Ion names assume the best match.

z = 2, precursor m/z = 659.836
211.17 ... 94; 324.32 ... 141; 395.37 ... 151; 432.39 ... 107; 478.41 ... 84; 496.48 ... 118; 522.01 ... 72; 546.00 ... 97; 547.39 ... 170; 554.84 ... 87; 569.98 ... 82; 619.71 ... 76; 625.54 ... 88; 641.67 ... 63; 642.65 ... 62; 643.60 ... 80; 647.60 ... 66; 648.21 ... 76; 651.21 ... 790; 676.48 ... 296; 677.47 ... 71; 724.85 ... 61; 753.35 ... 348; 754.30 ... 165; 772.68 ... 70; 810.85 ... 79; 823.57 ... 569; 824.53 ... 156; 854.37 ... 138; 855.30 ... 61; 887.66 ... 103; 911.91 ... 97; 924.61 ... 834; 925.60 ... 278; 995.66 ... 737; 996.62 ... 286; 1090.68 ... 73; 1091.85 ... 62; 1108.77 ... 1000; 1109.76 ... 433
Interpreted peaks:
y3 +QER	432.39
y4 +D	547.39
y5 +E	676.48
y6 +F	823.57
y7 +T	924.61
y8 +A	995.66
y9 +L	1108.77
y9++	554.84
b2 +PI	211.17
b3 +L	324.32
b4 +A	395.37
b5 +T	496.48
b6 +F	643.60
b7 +E	772.68
b8 +D	887.66
y9-H2O	1090.68
y9-H2O++	546.00
b5-H2O	478.41
b6-H2O	625.54
prec-H2O++	651.21
y5 iso1	677.47
y6 iso1	824.53
y7 iso1	925.60
y8 iso1	996.62
y9-H2O iso1	1091.85
y9 iso1	1109.76
Match: PILATFEDQER [confident, 99%]
Mods: none
Calculated mass: 1317.6565 Da
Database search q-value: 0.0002
Protein: V-type proton ATPase catalytic subunit A (SELMODRAFT_169650, D8RAI7)
Protein positions: 2-12
Species: Selaginella moellendorffii
Precursor neutral mass: 1317.657 Da
Residues the ladder does not order: P1-I2, Q9-R11

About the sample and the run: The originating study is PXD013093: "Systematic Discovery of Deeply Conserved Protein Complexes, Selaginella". The sample was taken from Selaginella moellendorffii. The protease used was trypsin. Instrument = Orbitrap Fusion Lumos. The fragment scans are low resolution (about ±0.5 m/z).